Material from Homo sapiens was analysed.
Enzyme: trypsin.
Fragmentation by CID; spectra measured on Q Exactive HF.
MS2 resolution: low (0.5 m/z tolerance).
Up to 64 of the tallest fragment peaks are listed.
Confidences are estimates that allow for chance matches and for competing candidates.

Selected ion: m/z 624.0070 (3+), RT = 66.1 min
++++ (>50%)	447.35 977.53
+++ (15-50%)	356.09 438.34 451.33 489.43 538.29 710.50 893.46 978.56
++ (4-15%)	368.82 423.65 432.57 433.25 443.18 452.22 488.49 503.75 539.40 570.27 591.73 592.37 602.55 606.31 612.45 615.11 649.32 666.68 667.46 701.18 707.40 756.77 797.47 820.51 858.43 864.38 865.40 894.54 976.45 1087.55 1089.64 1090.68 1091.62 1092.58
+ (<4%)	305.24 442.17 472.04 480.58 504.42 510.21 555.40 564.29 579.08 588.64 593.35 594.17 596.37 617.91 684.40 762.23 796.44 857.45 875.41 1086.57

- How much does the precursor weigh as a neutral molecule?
  M = (m/z − 1.00728) × 3 = 1868.999 Da.

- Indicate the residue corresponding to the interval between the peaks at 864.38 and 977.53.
  Taking the difference yields 113.15, in agreement with leucine or isoleucine (L/I), residue mass 113.08.

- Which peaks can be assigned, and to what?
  {"451.33": "y1", "538.29": "y2", "667.46": "y3", "796.44": "y4", "893.46": "y5", "447.35": "y5++", "503.75": "y6++", "649.32": "b3", "864.38": "b5", "432.57": "b5++", "977.53": "b6", "489.43": "b6++", "710.50": "b10++", "438.34": "y5-H2O++", "452.22": "y1 isotope", "539.40": "y2 isotope", "865.40": "b5 isotope", "894.54": "y5 isotope", "978.56": "b6 isotope"}

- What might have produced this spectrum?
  {"[TMTpro]-SQESQLPEESK[TMTpro]": "99%"}